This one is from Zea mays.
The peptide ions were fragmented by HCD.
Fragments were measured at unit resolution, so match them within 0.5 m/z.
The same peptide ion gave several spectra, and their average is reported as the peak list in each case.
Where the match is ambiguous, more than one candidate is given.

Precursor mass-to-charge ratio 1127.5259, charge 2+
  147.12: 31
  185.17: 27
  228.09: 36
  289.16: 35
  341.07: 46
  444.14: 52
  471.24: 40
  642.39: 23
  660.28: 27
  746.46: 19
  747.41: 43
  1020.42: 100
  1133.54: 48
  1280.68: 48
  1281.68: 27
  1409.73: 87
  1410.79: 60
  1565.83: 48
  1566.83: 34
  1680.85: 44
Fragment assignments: 289.16 -> y2 | 660.28 -> y5 | 747.41 -> y6 | 1020.42 -> y8 | 1133.54 -> y9 | 1280.68 -> y10 | 1409.73 -> y11 | 1565.83 -> y13 | 1680.85 -> y14 | 746.46 -> b8 | 642.39 -> y5-18 | 444.14 -> b5-17 | 1281.68 -> y10 M+1 | 1410.79 -> y11 M+1 | 1566.83 -> y13 M+1
Matches:
1. AAGM(+15.99)NLDGVEFLWSSEEINR: 99%
Modifications: oxidation on M4
Chemical formula: C97H148N26O34S
Theoretical neutral mass: 2253.0372 Da
Share of listed intensity explained: 79%